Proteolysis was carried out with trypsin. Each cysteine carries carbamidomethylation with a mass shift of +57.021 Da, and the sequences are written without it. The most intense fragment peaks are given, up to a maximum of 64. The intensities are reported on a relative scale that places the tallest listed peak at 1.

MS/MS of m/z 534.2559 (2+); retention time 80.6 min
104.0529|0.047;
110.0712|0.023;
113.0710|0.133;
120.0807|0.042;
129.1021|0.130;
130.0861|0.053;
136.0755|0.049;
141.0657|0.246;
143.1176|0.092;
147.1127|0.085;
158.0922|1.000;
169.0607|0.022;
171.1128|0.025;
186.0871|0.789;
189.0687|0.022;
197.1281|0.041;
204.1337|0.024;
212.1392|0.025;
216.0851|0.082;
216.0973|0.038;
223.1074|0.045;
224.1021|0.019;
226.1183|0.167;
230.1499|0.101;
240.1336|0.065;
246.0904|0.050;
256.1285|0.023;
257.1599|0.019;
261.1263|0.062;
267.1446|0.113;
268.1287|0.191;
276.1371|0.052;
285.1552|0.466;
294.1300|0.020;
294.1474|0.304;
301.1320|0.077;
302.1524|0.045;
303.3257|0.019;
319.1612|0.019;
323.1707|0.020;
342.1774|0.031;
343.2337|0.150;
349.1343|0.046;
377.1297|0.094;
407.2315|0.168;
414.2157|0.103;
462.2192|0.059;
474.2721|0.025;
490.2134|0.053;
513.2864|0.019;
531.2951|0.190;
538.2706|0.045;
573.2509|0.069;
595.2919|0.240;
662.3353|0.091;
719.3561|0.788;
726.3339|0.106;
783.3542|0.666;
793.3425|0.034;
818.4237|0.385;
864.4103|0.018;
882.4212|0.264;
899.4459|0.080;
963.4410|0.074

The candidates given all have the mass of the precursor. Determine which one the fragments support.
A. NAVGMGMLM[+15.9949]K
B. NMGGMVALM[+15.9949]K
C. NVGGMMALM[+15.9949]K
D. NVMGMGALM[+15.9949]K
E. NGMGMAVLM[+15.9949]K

Answer A: NAVGMGMLM[+15.9949]K. The number of matched b and y ions is 11 for A, 4 for B, 3 for C, 3 for D and 3 for E.

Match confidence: 0.99
Peak identities:
a2: 158.0922
b2: 186.0871
y7-CH4SO: 719.3561
y7: 783.3542
b3: 285.1552
y8-CH4SO: 818.4237
y2: 294.1474
y8: 882.4212
y5: 595.2919
b3-NH3: 268.1287
y5-CH4SO: 531.2951
y3: 407.2315
y3-CH4SO: 343.2337
y1-H2O: 129.1021
b3-H2O: 267.1446
y6: 726.3339
y2-CH4SO: 230.1499
int GMGM: 377.1297
int AV-CO: 143.1176
y6-CH4SO: 662.3353
y1: 147.1127
int LM[+15.9949]: 261.1263
y1-NH3: 130.0861
y2-H2O: 276.1371
int GMG: 246.0904
immonium M: 104.0529
int GML: 302.1524
y4: 538.2706
b4: 342.1774
int AV: 171.1128
y4-CH4SO: 474.2721
int GM: 189.0687
b2-NH3: 169.0607
a3: 257.1599